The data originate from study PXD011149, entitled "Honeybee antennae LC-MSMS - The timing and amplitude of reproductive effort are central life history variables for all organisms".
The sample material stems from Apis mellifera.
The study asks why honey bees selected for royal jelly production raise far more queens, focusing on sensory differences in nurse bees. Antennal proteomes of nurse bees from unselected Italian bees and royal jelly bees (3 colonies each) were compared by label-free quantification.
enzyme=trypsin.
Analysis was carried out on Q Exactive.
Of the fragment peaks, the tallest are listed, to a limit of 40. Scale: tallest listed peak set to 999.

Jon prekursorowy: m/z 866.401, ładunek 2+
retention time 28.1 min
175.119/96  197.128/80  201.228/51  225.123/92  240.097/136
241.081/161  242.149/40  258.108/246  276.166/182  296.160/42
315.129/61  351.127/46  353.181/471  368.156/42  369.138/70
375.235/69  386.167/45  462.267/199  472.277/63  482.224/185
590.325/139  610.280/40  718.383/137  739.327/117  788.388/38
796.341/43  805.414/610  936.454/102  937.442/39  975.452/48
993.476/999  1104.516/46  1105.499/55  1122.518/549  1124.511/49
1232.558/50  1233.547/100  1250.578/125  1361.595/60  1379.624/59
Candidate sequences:
1) (pyro)-QLQEQEGMSQQSVTR [secure]
Formula: C69H114N22O28S
Calculated mass: 1730.7894 Da
Share of listed intensity explained: 89%
Bonds covered: 13 of 14
Residues whose order the peaks leave open: Q1-L2
Peak identities:
175.119/96[y1]  197.128/80[a2]  201.228/51[none]  225.123/92[b2]  240.097/136[int(QE-H2O)]
241.081/161[none]  242.149/40[int(LQ)]  258.108/246[int(QE)]  276.166/182[y2]  296.160/42[none]
315.129/61[int(QEG)]  351.127/46[none]  353.181/471[b3]  368.156/42[int(QEQ-H2O)]  369.138/70[none]
375.235/69[y3]  386.167/45[int(QEQ)]  462.267/199[y4]  472.277/63[none]  482.224/185[b4]
590.325/139[y5]  610.280/40[b5]  718.383/137[y6]  739.327/117[b6]  788.388/38[y7-NH3]
796.341/43[b7]  805.414/610[y7]  936.454/102[y8]  937.442/39[none]  975.452/48[none]
993.476/999[y9]  1104.516/46[y10-H2O]  1105.499/55[y10-NH3]  1122.518/549[y10]  1124.511/49[none]
1232.558/50[y11-H2O]  1233.547/100[y11-NH3]  1250.578/125[y11]  1361.595/60[none]  1379.624/59[y12]